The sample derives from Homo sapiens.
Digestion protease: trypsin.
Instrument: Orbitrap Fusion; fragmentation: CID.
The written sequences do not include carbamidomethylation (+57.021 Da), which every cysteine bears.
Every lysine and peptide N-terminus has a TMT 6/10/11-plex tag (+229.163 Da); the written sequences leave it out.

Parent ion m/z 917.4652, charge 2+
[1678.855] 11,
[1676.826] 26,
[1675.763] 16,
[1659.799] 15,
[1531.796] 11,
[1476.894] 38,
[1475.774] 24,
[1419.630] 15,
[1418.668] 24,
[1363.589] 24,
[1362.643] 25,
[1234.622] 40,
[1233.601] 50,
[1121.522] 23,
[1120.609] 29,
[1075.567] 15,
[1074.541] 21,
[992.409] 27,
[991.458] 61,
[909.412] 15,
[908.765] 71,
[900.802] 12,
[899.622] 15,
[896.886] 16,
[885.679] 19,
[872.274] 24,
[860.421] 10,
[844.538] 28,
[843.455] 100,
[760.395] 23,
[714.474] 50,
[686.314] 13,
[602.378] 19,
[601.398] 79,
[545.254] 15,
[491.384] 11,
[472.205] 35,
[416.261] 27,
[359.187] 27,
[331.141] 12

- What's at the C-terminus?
  Arginine (R).

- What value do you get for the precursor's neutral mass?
  Applying (m/z − 1.00728) × 2 yields 1832.916 Da.

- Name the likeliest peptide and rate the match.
  ELELEACSQELQR (0.99)

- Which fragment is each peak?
  y3 = 416.261, y6 = 760.395, b5 = 843.455, y8 = 991.458, b7 = 1074.541, y10 = 1233.601, y10 13C = 1234.622, y11 = 1362.643, b10 = 1418.668, y12 = 1475.774, b11 = 1531.796, b12 = 1659.799

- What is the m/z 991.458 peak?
  It is y8 at m/z 991.458: the last 8 residues (ACSQELQR), charge 1+.

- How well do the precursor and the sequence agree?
  Taking 917.4643 as the calculated m/z, the error equals +0.9 ppm.